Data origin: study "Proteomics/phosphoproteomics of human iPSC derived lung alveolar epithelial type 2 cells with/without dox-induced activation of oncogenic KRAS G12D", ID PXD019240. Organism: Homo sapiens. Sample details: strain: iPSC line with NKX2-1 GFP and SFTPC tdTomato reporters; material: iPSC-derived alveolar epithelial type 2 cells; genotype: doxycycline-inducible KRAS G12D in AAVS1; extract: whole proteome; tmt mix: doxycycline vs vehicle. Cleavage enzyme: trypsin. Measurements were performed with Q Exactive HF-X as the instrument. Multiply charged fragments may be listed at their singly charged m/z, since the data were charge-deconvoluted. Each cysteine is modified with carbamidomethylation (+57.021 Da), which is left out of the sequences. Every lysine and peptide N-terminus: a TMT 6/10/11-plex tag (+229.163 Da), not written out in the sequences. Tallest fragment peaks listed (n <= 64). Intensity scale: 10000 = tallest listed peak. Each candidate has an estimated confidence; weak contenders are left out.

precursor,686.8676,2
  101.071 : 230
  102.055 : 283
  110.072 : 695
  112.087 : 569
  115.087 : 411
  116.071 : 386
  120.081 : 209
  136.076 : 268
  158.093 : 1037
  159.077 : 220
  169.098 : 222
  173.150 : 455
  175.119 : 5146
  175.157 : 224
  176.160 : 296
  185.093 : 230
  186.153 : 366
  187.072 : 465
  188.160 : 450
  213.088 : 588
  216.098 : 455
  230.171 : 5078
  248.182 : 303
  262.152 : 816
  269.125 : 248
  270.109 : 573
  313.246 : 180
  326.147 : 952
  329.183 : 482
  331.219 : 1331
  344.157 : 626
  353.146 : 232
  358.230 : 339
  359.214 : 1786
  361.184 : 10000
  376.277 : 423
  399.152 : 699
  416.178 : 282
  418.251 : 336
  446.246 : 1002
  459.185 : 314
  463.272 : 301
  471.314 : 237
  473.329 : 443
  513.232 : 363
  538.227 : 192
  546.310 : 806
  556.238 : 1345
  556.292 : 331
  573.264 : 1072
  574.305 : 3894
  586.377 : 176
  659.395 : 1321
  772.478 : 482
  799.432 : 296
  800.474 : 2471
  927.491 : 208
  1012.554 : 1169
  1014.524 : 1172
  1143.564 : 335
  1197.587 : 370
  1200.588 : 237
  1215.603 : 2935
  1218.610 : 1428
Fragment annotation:
- 175.12: y(1) +R
- 361.18: y(3) +GE
- 573.26: y(5) +PD
- 799.43: y(7) +LL
- 927.49: y(8) +Q
- 1014.52: y(9) +S
- 359.21: b(1) +E
- 446.25: b(2) +S
- 574.31: b(3) +Q
- 800.47: b(5) +LL
- 1012.55: b(7) +PD
- 158.09: y(1)-NH3
- 344.16: y(3)-NH3
- 459.19: y(4)-NH3
- 556.24: y(5)-NH3
- 556.29: b(3)-H2O
- 331.22: a(1)
- 418.25: a(2)
- 546.31: a(3)
- 772.48: a(5)
- 159.08: GE-CO internal
- 185.09: PD-CO internal
- 187.07: GE internal
- 213.09: PD internal
- 216.10: SQ internal
- 270.11: PDG internal
- 329.18: SQL internal
- 399.15: PDGE internal
- 101.07: immonium Q
- 102.06: immonium E
- 112.09: immonium R-NH3
- 230.17: cleaved tag
Candidates:
  ESQLLPDGER (confident)
Molecular formula: C55[13C]4H98N15[15N]O21
Precursor mass error: +0.7 ppm
Share of listed intensity explained: 74%
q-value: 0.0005
From protein: Mitotic deacetylase-associated SANT domain protein (MIDEAS, Q6PJG2)
Position in protein: 406-415
Taxon: Homo sapiens
Residues whose order the peaks leave open: P6-D7, G8-E9